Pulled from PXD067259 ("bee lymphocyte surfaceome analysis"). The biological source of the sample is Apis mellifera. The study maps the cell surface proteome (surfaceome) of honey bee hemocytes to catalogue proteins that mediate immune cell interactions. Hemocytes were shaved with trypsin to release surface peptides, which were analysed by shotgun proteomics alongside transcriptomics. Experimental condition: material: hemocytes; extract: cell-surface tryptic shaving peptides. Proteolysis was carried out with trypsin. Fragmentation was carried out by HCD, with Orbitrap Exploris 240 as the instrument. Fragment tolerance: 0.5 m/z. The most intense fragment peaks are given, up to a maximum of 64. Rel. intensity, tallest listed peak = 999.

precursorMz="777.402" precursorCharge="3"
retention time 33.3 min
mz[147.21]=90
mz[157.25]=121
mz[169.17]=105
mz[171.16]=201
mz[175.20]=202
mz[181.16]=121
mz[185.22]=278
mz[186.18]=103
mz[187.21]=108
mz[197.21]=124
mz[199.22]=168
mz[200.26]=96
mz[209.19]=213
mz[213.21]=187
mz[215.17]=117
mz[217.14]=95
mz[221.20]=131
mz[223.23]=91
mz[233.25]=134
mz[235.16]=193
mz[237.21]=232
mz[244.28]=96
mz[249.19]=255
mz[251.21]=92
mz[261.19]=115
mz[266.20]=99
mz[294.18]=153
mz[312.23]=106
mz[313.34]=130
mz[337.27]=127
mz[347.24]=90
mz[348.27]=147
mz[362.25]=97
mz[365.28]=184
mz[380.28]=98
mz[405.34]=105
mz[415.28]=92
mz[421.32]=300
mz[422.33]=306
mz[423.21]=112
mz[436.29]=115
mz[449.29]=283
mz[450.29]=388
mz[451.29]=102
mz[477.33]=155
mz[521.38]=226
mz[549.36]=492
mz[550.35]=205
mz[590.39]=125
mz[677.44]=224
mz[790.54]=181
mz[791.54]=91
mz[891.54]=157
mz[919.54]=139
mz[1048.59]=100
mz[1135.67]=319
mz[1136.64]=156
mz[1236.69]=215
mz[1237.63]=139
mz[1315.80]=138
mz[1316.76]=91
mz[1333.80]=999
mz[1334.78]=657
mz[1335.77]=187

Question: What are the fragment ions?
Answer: 175.20 -> y1, 477.33 -> y4, 590.39 -> y5, 677.44 -> y6, 790.54 -> y7, 919.54 -> y8, 1048.59 -> y9, 1135.67 -> y10, 1236.69 -> y11, 1333.80 -> y12, 891.54 -> y16++, 185.22 -> b2, 313.34 -> b3, 450.29 -> b4, 549.36 -> b5, 521.38 -> a5, 451.29 -> b4 iso1, 550.35 -> b5 iso1, 791.54 -> y7 iso1, 1136.64 -> y10 iso1, 1237.63 -> y11 iso1, 1334.78 -> y12 iso1

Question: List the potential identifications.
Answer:
  LAQHVPTLHPTSEELSIGNMR 99%

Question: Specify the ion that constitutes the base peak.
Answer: Ion: y12. m/z: 1333.80. Corresponds to the last 12 residues (PTSEELSIGNMR), charge 1+.

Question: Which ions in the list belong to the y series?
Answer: y1, y4, y5, y6, y7, y8, y9, y10, y11, y12 and y16.